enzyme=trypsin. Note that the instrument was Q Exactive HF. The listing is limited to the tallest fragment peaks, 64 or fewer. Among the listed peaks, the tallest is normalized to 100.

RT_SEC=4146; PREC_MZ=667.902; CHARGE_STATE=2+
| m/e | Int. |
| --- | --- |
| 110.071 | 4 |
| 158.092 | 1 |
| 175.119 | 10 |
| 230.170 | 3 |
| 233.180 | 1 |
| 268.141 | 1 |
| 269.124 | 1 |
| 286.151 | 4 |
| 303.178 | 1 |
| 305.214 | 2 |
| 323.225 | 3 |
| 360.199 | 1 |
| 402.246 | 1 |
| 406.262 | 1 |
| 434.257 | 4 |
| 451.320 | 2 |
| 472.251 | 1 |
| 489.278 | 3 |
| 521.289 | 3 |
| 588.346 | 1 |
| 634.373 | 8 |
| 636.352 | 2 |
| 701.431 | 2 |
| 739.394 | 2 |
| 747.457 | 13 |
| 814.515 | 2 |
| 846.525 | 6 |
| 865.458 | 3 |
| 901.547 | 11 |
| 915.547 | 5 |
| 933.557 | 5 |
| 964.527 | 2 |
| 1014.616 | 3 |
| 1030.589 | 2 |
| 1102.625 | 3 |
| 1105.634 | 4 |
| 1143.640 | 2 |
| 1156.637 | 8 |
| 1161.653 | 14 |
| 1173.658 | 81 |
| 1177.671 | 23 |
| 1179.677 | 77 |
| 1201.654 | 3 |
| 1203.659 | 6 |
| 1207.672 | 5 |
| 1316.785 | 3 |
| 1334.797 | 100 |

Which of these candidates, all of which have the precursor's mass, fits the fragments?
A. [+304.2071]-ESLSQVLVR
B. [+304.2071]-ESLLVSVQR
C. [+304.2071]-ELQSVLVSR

Candidate B, [+304.2071]-ESLLVSVQR. Totals of matched b and y ions: 7 for A, 14 for B and 3 for C.

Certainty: almost certain
What each peak is: y1-NH3 = 158.092 | y1 = 175.119 | y2-NH3 = 286.151 | y2 = 303.178 | intact tag = 305.214 | y3 = 402.246 | a1 = 406.262 | b1 = 434.257 | y4-NH3 = 472.251 | y4 = 489.278 | b2 = 521.289 | y5 = 588.346 | b3 = 634.373 | y6 = 701.431 | b4 = 747.457 | y7 = 814.515 | b5 = 846.525 | y8 = 901.547 | b6-H2O = 915.547 | b6 = 933.557 | b7-H2O = 1014.616 | prec = 1334.797